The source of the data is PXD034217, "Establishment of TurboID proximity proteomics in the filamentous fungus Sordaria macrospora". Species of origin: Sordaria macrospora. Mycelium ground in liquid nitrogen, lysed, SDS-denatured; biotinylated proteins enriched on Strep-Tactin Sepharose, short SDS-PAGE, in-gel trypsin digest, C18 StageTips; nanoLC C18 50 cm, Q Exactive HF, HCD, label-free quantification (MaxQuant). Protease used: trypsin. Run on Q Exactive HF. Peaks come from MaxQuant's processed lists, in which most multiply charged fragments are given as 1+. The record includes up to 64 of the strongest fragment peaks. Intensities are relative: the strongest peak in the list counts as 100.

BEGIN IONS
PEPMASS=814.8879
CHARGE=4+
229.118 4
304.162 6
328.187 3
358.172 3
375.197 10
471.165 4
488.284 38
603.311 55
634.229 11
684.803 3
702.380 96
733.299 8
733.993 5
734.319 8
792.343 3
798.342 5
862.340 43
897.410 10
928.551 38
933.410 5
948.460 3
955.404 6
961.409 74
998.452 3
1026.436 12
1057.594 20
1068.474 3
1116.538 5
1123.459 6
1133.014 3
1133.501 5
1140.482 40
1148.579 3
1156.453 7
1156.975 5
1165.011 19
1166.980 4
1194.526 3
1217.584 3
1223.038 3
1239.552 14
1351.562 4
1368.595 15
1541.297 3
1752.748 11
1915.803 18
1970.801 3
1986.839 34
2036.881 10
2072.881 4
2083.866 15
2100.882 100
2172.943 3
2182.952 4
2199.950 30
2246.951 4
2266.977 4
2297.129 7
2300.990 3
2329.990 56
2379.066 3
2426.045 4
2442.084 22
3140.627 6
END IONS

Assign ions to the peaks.
2100.88 b19, 702.38 y6, 961.41 b8, 603.31 y5, 862.34 b7, 928.55 y8, 488.28 y4, 1986.84 b18, 2199.95 b20, 2442.08 b22, 1057.59 y9, 1165.01 b21(2+), 1915.80 b17, 2083.87 b19-NH3, 1752.75 b16, 634.23 b5, 897.41 b8-CH4SO, 2036.88 b19-CH4SO, 375.20 y3, 733.30 b6, 304.16 y2, 933.41 a8, 798.34 b7-CH4SO, 733.99 b20(3+), 471.17 b4, 2182.95 b20-NH3, 229.12 int. VE, 2072.88 a19, 1148.58 y21(2+), 328.19 int. VEV, 358.17 y3-NH3

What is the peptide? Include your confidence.
  M(ox)ADHYVEVPGGTNNHNYANVELIVDIAER (confidence 95%)

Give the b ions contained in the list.
b4, b5, b6, b7, b8, b16, b17, b18, b19, b20, b21 and b22.

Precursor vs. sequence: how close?
From the calculated m/z, 814.8886, an error of -0.9 ppm follows.

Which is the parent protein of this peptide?
Biotin carboxylase (SMACR_09567, A0A8S8ZG96), residues 105 to 133.

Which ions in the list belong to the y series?
y2, y3, y4, y5, y6, y8, y9 and y21.